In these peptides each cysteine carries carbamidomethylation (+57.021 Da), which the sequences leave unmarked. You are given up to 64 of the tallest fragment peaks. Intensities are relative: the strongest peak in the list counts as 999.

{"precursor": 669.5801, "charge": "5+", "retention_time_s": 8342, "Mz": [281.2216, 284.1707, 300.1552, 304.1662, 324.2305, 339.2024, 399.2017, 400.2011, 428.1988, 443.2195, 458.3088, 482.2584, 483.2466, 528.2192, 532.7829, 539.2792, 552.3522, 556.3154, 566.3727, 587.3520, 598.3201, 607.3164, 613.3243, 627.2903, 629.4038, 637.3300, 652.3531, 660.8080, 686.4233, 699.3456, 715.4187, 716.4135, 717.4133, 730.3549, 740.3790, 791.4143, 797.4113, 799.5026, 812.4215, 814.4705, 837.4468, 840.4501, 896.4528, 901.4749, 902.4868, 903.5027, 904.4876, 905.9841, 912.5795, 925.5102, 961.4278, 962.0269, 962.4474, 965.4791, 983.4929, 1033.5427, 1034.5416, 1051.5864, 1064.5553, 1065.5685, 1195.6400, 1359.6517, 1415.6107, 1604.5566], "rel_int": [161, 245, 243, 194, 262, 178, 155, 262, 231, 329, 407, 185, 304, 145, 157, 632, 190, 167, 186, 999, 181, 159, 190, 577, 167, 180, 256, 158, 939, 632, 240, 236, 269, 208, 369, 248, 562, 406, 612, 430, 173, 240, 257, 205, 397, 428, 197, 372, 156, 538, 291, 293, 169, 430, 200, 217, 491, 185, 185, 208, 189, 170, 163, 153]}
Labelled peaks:
587.3520 y5
686.4233 y6
814.4705 y7
458.3088 y4
961.4278 b8
840.4501 b15 2+
730.3549 b6
Sequences that fit: {"M(+15.99)RPLTDACPKPLLAVGGKPLIVWQVEALVR": 0.60, "another sequence or form": 0.40}
Looks chimeric with: HFDQVIGVSVLLSVDNHK (3+), giving y2 284.1707, b4 528.2192, b5 627.2903, y6 699.3456, y7 812.4215, y8 925.5102, b9 983.4929, b11 1195.6400

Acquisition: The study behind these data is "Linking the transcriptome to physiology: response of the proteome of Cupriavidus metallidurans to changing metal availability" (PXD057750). The sample originates from Cupriavidus metallidurans CH34. The sample: medium: Tris-buffered mineral salt medium with sodium gluconate. The sample was digested using trypsin. Note that the data were acquired on Orbitrap Exploris 480 with HCD fragmentation.